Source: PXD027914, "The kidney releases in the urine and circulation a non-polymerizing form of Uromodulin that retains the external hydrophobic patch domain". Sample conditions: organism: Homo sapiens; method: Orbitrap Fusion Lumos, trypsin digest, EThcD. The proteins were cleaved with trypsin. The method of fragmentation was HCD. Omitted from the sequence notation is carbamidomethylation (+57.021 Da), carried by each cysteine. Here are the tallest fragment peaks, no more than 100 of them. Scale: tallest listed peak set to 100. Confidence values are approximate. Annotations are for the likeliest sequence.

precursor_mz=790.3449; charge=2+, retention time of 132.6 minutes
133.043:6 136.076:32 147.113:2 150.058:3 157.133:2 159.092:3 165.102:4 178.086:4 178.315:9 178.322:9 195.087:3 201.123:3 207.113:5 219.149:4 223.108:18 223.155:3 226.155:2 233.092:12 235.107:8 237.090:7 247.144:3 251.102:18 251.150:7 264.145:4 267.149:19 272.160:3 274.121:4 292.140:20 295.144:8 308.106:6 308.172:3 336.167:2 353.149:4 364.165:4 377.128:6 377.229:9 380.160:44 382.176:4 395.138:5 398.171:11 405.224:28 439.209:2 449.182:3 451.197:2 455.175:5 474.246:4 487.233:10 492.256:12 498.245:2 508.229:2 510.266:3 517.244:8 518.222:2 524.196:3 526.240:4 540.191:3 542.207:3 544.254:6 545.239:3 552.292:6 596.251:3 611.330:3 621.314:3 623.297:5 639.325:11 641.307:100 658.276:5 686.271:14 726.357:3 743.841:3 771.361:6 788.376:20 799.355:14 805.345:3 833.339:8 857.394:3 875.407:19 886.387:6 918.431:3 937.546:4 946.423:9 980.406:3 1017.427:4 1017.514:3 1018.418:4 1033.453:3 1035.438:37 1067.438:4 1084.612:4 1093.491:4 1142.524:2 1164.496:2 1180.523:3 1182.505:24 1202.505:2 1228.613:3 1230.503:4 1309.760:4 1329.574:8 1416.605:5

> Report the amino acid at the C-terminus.
M, that is, methionine.

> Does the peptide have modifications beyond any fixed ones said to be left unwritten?
No.

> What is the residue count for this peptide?
The peptide has 13 residues.

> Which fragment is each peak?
{"y1 +M": 150.06, "y2 +S": 237.09, "y4 +HI": 487.23, "y5 +G": 544.25, "y6 +P": 641.31, "y7 +F": 788.38, "y8 +S": 875.41, "y9 +C": 1035.44, "y9^2": 518.22, "y10 +F": 1182.51, "y11 +F": 1329.57, "y12 +S": 1416.61, "b2 +YS": 251.10, "b3 +F": 398.17, "b4 +F": 545.24, "b10": 1230.50, "y5-18": 526.24, "y6-18": 623.30, "y8-18": 857.39, "y9-18": 1017.43, "y10-18": 1164.50, "b2-18": 233.09, "b3-18": 380.16, "b8-18": 1018.42, "a2": 223.11, "a4": 517.24, "a10": 1202.51, "GH internal": 195.09, "IS internal": 201.12, "SF-28 internal": 207.11, "HI-28 internal": 223.16, "SF internal": 235.11, "HI internal": 251.15, "FF-28 internal": 267.15, "PGH internal": 292.14, "FF internal": 295.14, "FC internal": 308.11, "GHI internal": 308.17, "SFF-18 internal": 364.17, "FCS-18 internal": 377.13, "SFF internal": 382.18, "FCS internal": 395.14, "PGHI internal": 405.22, "FPGH internal": 439.21, "FFC internal": 455.18, "PGHIS internal": 492.26, "SFFC internal": 542.21, "imm C(cam)": 133.04, "imm Y": 136.08}

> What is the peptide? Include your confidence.
YSFFCSFPGHISM
Confidence: very likely, 90%
Close rivals: none close

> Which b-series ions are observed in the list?
b2, b3, b4 and b10.